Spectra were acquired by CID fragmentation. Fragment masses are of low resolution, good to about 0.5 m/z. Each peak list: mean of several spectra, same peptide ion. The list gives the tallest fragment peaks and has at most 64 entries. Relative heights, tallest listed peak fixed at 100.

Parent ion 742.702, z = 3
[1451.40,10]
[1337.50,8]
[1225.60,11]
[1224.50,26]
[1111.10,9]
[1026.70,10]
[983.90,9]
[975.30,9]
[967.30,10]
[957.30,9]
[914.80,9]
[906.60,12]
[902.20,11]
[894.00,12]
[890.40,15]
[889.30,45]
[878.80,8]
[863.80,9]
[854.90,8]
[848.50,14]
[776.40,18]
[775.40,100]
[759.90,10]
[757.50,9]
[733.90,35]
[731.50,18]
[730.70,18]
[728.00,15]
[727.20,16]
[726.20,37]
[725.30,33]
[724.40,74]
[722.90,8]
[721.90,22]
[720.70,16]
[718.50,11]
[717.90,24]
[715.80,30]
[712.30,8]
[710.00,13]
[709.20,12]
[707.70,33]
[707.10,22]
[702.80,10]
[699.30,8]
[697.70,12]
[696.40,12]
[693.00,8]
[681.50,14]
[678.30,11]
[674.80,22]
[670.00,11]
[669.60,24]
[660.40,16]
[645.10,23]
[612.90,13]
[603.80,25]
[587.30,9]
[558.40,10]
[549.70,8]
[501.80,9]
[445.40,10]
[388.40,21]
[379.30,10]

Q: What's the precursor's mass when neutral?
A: 2225.084 Da, calculated as (m/z − 1.00728) × 3.

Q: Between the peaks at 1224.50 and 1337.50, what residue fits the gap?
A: Taking the difference yields 113.00, in agreement with leucine or isoleucine (L/I), residue mass 113.08.

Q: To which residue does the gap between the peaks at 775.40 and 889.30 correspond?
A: The separation is 113.90, consistent with asparagine (N) at residue mass 114.04.

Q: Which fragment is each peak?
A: y5 678.30, y6 +P 775.40, y6 2+ 388.40, y7 +N 889.30, y7 2+ 445.40, y8 2+ +L 501.80, y9 2+ +I 558.40, y12 2+ +NET 730.70, y15 2+ +PVM(+15.99) 902.20, y16 2+ +F 975.30, b10 1224.50, b10 2+ 612.90, b11 +L 1337.50, b11 2+ 669.60, b12 2+ +N 726.20, b17 2+ 1026.70, b10-H2O 2+ 603.80, b11-H2O 2+ or y5-H2O 660.40, y6 isotope 776.40, y7 isotope 890.40, b10 isotope 1225.60

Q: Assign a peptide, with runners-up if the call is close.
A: FEFPVM(+15.99)NETILNPEFNLR [0.99]

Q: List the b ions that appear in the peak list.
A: b10, b11, b12 and b17.

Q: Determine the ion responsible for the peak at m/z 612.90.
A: The ion b10 2+ gives the peak at m/z 612.90; it corresponds to the first 10 residues (FEFPVMNETI), charge 2+.

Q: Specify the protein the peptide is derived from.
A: mRNA-capping enzyme subunit beta (pct1, Q9P6Q6), residues 95 to 112.